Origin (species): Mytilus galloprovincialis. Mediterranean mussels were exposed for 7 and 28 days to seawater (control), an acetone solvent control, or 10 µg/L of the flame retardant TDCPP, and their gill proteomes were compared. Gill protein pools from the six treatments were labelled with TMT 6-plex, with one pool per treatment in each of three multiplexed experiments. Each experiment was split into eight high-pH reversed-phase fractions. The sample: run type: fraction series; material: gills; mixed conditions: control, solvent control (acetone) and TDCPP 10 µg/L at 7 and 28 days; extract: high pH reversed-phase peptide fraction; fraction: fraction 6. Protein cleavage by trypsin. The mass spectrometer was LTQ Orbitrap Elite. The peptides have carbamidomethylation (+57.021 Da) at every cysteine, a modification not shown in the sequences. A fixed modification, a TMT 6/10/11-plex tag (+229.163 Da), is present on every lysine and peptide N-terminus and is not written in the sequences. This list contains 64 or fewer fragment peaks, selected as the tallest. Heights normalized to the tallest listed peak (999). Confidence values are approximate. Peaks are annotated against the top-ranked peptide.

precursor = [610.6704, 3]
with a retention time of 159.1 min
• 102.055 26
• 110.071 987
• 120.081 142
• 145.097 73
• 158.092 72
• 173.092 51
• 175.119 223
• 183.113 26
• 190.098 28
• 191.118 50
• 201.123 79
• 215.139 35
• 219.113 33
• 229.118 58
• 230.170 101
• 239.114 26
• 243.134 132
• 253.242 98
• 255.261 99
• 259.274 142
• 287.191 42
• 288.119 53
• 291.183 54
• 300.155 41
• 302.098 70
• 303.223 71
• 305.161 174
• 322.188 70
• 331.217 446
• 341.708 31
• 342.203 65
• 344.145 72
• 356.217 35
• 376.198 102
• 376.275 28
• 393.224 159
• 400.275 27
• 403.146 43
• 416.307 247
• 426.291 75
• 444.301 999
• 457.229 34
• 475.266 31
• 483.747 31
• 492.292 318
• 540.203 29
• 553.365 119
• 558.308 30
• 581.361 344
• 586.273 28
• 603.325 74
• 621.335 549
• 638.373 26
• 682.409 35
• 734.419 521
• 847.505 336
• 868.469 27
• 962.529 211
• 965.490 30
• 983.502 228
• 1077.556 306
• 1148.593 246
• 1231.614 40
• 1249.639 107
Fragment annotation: 175.119 y1, 322.188 y2, 393.224 y3, 492.292 y4, 621.335 y5, 734.419 y6, 847.505 y7, 962.529 y8, 1077.556 y9, 1148.593 y10, 1249.639 y11, 331.217 b1, 444.301 b2, 581.361 b3, 291.183 b3++, 682.409 b4, 341.708 b4++, 868.469 b6, 983.502 b7, 158.092 y1-NH3, 305.161 y2-NH3, 376.198 y3-NH3, 475.266 y4-NH3, 603.325 y5-H2O, 426.291 b2-H2O, 965.490 b7-H2O, 303.223 a1, 416.307 a2, 553.365 a3, 145.097 int. TA-CO, 173.092 int. TA, 191.118 int. AF-CO, 201.123 int. DL-CO, 215.139 int. LE-CO, 219.113 int. AF, 229.118 int. DL, 239.114 int. HT, 243.134 int. LE, 288.119 int. TAD, 300.155 int. EVA, 302.098 int. ADD, 342.203 int. DLL, 344.145 int. DDL, 356.217 int. LLE, 403.146 int. TADD, 457.229 int. DDLL, 102.055 immonium E, 110.071 immonium H, 120.081 immonium F, 230.170 intact tag
Proposed sequence: TIHTADDLLEVAFR, 99%
PTMs: only the fixed ones; Molecular formula: C79[13C]4H133N20[15N]O25; Matched intensity: 93%; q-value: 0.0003